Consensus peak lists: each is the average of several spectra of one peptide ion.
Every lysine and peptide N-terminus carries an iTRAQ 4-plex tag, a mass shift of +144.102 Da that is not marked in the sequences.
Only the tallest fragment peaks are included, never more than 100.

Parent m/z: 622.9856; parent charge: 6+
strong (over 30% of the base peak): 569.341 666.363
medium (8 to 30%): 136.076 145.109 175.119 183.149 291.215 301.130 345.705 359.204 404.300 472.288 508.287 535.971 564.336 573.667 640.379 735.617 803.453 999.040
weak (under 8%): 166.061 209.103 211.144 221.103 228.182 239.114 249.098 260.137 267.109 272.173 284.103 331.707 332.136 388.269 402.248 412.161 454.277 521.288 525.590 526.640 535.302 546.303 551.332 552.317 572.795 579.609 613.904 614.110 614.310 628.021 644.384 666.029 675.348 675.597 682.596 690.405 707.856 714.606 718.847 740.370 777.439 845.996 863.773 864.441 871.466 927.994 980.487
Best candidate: DSAKPLDKFGNIYDYHYEHETHAPLSPR, 99%
Theoretical neutral mass: 3731.8698 Da
Intensity explained: 74%
Backbone bonds with an ion: 17 of 27
Fragment ions: 136.08 immonium Y, 145.11 intact tag, 175.12 y1, 183.15 internal-PL-CO, 209.10 internal-HA, 211.14 internal-PL, 221.10 internal-TH-H2O, 239.11 internal-TH, 249.10 internal-EH-H2O, 260.14 b1, 267.11 internal-EH, 272.17 y2, 301.13 internal-YH, 345.71 b4^2, 359.20 y3, 454.28 y4-H2O, 472.29 y4, 508.29 b7^2, 535.30 internal-DKF, 535.97 b11^3, 551.33 y5-H2O, 552.32 y5-NH3, 569.34 y5, 572.80 y10^2, 573.67 b12^3, 579.61 y14^3, 628.02 b13^3, 640.38 y6, 644.38 b8^2, 666.36 b14^3, 690.41 b4, 718.85 y12^2, 777.44 y7, 803.45 b11^2, 863.77 b18^3, 999.04 b14^2

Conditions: The sample originates from Plasmodium falciparum. The spectra were recorded with HCD fragmentation.